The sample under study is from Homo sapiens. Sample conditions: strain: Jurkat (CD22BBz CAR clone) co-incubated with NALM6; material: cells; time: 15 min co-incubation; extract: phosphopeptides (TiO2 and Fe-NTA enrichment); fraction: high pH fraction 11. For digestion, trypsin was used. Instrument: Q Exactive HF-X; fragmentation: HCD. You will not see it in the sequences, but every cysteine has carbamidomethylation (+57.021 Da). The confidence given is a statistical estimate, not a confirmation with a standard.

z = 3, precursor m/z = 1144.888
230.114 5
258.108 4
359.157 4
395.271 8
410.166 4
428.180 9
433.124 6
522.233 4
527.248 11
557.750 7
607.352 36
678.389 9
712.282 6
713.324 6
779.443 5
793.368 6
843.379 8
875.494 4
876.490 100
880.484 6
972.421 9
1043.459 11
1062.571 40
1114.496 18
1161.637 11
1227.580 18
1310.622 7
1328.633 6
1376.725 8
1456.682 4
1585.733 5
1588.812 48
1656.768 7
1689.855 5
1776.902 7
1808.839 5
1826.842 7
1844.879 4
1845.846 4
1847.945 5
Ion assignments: 395.271 -> y3, 607.352 -> y5, 678.389 -> y6, 779.443 -> y7, 876.490 -> y8, 1062.571 -> y9, 1161.637 -> y10, 1376.725 -> y12, 1588.812 -> y14, 1689.855 -> y15, 1776.902 -> y16, 433.124 -> b3, 843.379 -> b7, 972.421 -> b8, 1043.459 -> b9, 522.233 -> b9++, 1114.496 -> b10, 557.750 -> b10++, 1227.580 -> b11, 1328.633 -> b12, 1456.682 -> b13, 1585.733 -> b14, 793.368 -> b14++, 1656.768 -> b15, 712.282 -> b6-H2O, 1310.622 -> b12-H2O, 1826.842 -> b17-H2O, 230.114 -> int. TQ, 258.108 -> int. QE, 359.157 -> int. TQE, 428.180 -> int. PDSQ, 527.248 -> int. PDSQV, 713.324 -> int. PDSQVW
Peptide: HNT(+79.97)PSLLEAALTQEASTPDSQVWPTAPDITR(+6.02) - 0.95
Monoisotopic mass: 3431.6342 Da | Matched intensity: 93% | Backbone bonds with an ion: 20 of 30 | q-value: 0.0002 | Source protein: Enhancer of mRNA-decapping protein 4 (EDC4, Q6P2E9) | Residues: 805-835 | Organism: Homo sapiens | Precursor neutral mass: 3431.642 Da